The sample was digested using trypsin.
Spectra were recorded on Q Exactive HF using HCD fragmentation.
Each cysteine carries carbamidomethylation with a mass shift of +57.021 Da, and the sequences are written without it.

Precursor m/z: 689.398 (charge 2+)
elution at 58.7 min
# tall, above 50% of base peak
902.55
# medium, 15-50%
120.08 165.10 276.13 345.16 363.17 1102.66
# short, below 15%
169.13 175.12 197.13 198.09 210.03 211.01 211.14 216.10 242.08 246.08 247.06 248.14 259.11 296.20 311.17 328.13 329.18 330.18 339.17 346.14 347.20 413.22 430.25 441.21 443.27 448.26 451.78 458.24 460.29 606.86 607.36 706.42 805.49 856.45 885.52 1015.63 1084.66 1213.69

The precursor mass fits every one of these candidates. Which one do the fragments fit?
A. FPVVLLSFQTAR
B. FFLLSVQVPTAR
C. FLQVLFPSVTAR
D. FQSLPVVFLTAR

Select D (FQSLPVVFLTAR).

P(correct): 99%
Explained peaks:
902.55: y8
120.08: immonium F
1102.66: y10
276.13: b2
345.16: b3-H2O
363.17: b3
259.11: b2-NH3
1015.63: y9
607.36: y5
706.42: y6
458.24: b4-H2O
175.12: y1
805.49: y7
451.78: y8^2
169.13: int. PV-CO
197.13: int. PV
248.14: a2
885.52: y8-NH3
346.14: b3-NH3
347.20: y3
311.17: int. QSL-H2O
460.29: y4
443.27: y4-NH3
296.20: int. PVV
216.10: int. QS
198.09: int. QS-H2O
1213.69: y11-NH3
330.18: y3-NH3
606.86: y11-H2O^2
1084.66: y10-H2O
211.14: int. LP
329.18: int. QSL